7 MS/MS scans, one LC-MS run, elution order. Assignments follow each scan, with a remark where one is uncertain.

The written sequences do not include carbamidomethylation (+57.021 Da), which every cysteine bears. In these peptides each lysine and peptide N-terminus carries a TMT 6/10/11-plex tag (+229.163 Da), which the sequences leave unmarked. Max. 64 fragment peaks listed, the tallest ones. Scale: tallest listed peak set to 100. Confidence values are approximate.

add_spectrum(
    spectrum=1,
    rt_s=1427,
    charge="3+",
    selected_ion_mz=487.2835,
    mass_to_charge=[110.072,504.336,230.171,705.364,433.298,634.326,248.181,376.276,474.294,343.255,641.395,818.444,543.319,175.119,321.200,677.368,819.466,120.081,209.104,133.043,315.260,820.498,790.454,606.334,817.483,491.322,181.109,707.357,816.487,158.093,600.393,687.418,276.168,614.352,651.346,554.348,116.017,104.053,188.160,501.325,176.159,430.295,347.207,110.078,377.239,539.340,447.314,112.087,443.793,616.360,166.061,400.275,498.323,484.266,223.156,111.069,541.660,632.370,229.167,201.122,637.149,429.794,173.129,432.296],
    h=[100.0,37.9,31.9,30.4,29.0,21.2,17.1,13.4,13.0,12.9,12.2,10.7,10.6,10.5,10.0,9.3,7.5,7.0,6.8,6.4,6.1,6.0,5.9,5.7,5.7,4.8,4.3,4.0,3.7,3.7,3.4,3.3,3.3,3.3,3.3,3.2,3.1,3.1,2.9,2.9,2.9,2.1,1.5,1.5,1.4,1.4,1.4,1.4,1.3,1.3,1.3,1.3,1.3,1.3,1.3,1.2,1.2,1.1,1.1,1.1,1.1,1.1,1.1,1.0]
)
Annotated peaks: 376.276 -> y1, 433.298 -> y2, 504.336 -> y3, 641.395 -> y4, 321.200 -> y4²⁺, 343.255 -> b1, 474.294 -> b2, 634.326 -> b3, 705.364 -> b4, 818.444 -> b5, 315.260 -> a1, 606.334 -> a3, 677.368 -> a4, 790.454 -> a5, 181.109 -> int. HA-CO, 209.104 -> int. HA, 104.053 -> immonium M, 110.072 -> immonium H, 133.043 -> immonium C(cam), 230.171 -> intact tag
Peptide call: IMCAIHAGK with an M+1 precursor
How sure: 99%
Protein's organism: Homo sapiens

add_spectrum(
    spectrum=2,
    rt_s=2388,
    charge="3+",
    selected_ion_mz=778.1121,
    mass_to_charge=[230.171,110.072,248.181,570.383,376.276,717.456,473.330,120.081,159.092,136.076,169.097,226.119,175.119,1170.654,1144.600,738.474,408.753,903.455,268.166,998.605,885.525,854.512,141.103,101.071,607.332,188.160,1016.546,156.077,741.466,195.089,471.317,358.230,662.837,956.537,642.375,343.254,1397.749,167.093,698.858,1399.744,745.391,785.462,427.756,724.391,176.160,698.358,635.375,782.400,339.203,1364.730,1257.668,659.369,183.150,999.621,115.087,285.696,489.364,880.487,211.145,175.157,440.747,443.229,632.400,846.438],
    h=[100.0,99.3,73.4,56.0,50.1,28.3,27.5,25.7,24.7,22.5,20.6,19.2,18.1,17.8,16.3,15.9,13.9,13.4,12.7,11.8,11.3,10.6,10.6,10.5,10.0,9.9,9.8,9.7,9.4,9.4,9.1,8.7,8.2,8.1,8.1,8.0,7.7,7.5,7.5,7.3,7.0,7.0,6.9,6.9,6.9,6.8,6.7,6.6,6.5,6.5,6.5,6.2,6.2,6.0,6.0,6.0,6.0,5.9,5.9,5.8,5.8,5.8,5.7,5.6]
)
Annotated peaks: 175.119 -> y1, 741.466 -> y7, 885.525 -> y9, 998.605 -> y10, 1170.654 -> y12, 1364.730 -> y14, 358.230 -> b1, 471.317 -> b2, 570.383 -> b3, 717.456 -> b4, 854.512 -> b5, 427.756 -> b5²⁺, 268.166 -> int. PAV, 101.071 -> immonium Q, 110.072 -> immonium H, 120.081 -> immonium F, 230.171 -> intact tag
Peptide call: QLVFHIGHGDLGSPAVLVSR with an M+1 precursor
How sure: 99%
Protein's organism: Homo sapiens

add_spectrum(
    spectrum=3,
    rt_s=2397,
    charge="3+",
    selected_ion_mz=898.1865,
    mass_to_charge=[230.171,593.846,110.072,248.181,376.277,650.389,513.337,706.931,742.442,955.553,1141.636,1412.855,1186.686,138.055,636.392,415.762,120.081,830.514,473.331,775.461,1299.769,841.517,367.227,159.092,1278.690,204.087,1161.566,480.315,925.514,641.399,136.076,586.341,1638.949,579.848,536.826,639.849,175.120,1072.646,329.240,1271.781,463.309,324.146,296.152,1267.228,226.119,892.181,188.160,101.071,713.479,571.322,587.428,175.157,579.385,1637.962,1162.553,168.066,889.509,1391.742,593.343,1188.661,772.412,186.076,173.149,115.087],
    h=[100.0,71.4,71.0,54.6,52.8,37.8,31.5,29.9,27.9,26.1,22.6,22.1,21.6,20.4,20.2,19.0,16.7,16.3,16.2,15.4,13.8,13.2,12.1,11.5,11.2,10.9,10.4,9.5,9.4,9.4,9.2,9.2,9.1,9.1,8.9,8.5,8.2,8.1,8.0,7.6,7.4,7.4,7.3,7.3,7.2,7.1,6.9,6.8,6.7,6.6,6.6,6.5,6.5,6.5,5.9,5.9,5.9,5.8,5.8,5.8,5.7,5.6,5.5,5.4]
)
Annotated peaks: 376.277 -> y1, 513.337 -> y2, 641.399 -> y3, 742.442 -> y4, 841.517 -> y5, 955.553 -> y6, 1141.636 -> y7, 571.322 -> y7²⁺, 1278.690 -> y8, 639.849 -> y8²⁺, 587.428 -> b1, 830.514 -> b3, 415.762 -> b3²⁺, 1072.646 -> b5, 536.826 -> b5²⁺, 1186.686 -> b6, 593.846 -> b6²⁺, 1299.769 -> b7, 650.389 -> b7²⁺, 1412.855 -> b8, 706.931 -> b8²⁺, 775.461 -> b9²⁺, 925.514 -> b11²⁺, 1271.781 -> a7, 296.152 -> int. HW-CO, 324.146 -> int. HW, 101.071 -> immonium Q, 110.072 -> immonium H, 159.092 -> immonium W, 230.171 -> intact tag
Peptide call: KQDIENILHWNVTQHK with an M+2 precursor
How sure: 99%
Protein's organism: Homo sapiens

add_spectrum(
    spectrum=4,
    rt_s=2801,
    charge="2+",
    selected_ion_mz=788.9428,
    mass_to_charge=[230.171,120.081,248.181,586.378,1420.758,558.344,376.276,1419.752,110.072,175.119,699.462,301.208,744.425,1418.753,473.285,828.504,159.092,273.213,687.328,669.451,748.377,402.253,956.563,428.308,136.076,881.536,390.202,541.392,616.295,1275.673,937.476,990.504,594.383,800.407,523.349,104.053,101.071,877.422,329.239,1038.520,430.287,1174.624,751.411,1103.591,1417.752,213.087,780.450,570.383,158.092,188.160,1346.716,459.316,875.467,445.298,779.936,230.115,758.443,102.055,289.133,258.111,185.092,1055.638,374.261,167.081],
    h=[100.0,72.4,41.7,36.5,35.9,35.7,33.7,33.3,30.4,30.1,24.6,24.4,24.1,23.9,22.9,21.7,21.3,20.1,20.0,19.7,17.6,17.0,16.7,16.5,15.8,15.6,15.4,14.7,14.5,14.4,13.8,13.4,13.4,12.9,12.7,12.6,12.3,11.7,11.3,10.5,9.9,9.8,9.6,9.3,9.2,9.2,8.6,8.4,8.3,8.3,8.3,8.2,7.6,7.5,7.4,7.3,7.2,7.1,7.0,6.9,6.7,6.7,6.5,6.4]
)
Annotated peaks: 175.119 -> y1, 748.377 -> y7, 877.422 -> y8, 990.504 -> y9, 1103.591 -> y10, 1174.624 -> y11, 1275.673 -> y12, 301.208 -> b1, 402.253 -> b2, 586.378 -> b4, 699.462 -> b5, 828.504 -> b6, 956.563 -> b7, 1055.638 -> b8, 158.092 -> y1-NH3, 289.133 -> y2-NH3, 273.213 -> a1, 374.261 -> a2, 445.298 -> a3, 101.071 -> immonium Q, 102.055 -> immonium E, 104.053 -> immonium M, 230.171 -> intact tag
Peptide call: ATALLEQVAGSMR with an M+1 precursor
How sure: 99%
Protein's organism: Homo sapiens

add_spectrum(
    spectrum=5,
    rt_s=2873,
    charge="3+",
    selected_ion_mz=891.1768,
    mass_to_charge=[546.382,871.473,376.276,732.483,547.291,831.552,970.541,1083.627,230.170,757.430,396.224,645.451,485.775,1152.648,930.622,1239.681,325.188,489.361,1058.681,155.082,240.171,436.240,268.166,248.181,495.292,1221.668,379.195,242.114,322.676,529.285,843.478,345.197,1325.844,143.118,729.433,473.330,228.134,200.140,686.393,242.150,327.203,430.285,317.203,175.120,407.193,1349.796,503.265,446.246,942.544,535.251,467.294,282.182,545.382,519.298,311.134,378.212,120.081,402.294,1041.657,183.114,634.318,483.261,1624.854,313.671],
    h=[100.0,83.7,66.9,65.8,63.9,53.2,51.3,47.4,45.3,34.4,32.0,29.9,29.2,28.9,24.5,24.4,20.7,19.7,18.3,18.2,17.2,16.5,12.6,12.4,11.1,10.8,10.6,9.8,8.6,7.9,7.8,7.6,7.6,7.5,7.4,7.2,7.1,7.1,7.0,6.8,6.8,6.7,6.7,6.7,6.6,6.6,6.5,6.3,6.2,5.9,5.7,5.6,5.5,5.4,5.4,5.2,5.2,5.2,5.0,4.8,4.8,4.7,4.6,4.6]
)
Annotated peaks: 376.276 -> y1, 489.361 -> y2, 546.382 -> y3, 645.451 -> y4, 732.483 -> y5, 831.552 -> y6, 930.622 -> y7, 1058.681 -> y8, 345.197 -> b1, 446.246 -> b2, 547.291 -> b3, 757.430 -> b5, 871.473 -> b6, 970.541 -> b7, 1083.627 -> b8, 1041.657 -> y8-NH3, 529.285 -> b3-H2O, 317.203 -> a1, 519.298 -> a3, 729.433 -> a5, 843.478 -> a6, 942.544 -> a7, 200.140 -> int. LN-CO, 228.134 -> int. LN, 242.150 -> int. IQ, 325.188 -> int. PLN, 327.203 -> int. LNV, 230.170 -> intact tag
Peptide call: DTTPLNVLCSP(ox)GIQVVSVGIK
How sure: 65%
Next best: none of these (35%)

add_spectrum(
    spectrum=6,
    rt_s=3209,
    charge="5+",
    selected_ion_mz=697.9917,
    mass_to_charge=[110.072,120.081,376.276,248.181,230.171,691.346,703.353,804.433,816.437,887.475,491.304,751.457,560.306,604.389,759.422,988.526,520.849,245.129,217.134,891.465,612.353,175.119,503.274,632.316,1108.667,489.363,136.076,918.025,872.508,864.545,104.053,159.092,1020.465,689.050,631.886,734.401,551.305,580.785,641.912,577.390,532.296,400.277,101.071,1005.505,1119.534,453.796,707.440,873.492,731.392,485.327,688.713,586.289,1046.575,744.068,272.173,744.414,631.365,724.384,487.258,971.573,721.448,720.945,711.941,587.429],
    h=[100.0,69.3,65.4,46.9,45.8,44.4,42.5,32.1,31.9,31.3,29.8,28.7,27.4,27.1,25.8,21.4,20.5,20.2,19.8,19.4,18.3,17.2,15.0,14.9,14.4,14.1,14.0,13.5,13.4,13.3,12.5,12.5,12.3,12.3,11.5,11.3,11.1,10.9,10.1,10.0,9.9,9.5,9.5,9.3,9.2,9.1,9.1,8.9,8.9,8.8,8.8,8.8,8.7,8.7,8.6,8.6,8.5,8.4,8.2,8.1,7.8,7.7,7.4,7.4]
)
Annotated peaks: 376.276 -> y1, 491.304 -> y2, 604.389 -> y3, 751.457 -> y4, 864.545 -> y5, 1108.667 -> y7, 587.429 -> b1, 485.327 -> b5²⁺, 520.849 -> b6²⁺, 577.390 -> b7²⁺, 641.912 -> b8²⁺, 720.945 -> b10²⁺, 918.025 -> b14²⁺, 612.353 -> b14³⁺, 1046.575 -> b16²⁺, 816.437 -> y11-H2O²⁺, 711.941 -> b10-H2O²⁺, 217.134 -> int. FP-CO, 245.129 -> int. FP, 110.072 -> immonium H, 120.081 -> immonium F, 230.171 -> intact tag, 721.448 -> b10²⁺ isotope
Peptide call: KPALTAIEGTAHGEPCHFPFLFLDK with an M+2 precursor
How sure: 99%
Protein's organism: Homo sapiens

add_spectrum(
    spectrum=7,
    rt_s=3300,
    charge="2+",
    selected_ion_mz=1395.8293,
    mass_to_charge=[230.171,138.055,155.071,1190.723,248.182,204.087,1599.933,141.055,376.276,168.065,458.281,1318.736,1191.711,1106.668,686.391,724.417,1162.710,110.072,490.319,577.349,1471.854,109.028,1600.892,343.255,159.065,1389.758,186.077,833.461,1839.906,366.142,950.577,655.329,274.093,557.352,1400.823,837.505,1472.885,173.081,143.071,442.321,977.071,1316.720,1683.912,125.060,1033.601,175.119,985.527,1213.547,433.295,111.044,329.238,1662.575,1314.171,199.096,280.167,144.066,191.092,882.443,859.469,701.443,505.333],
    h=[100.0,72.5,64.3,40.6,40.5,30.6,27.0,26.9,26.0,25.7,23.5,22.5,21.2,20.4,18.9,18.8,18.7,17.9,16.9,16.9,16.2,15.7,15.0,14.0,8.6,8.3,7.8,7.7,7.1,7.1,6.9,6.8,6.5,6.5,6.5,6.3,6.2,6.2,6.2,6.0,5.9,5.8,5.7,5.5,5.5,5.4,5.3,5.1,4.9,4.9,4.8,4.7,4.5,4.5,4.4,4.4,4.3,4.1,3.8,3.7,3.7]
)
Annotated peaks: 376.276 -> y1, 433.295 -> y2, 490.319 -> y3, 577.349 -> y4, 724.417 -> y5, 837.505 -> y6, 950.577 -> y7, 1106.668 -> y9, 1318.736 -> y11, 1599.933 -> y14, 343.255 -> b1, 458.281 -> b2, 557.352 -> b3, 686.391 -> b4, 833.461 -> b5, 1190.723 -> b6, 977.071 -> b14²⁺, 1033.601 -> b15²⁺, 230.171 -> intact tag
Peptide call: LDVEFKPLAPDGVLLFSGGK with an M+1 precursor
How sure: 99%
Protein's organism: Homo sapiens

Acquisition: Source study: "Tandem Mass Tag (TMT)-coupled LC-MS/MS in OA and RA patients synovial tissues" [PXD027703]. The sample was prepared from Homo sapiens. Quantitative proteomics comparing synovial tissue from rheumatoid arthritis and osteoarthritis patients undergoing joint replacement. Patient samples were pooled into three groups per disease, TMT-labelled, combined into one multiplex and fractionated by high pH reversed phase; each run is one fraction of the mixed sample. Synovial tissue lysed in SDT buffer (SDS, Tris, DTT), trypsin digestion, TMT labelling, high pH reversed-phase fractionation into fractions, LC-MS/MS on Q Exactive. Experimental condition: run type: fraction series; material: synovial tissue; mixed groups: rheumatoid arthritis pools and osteoarthritis pools; extract: high pH reversed-phase peptide fraction. The digestion used trypsin. Peptides were fragmented with HCD and the spectra were recorded on Q Exactive.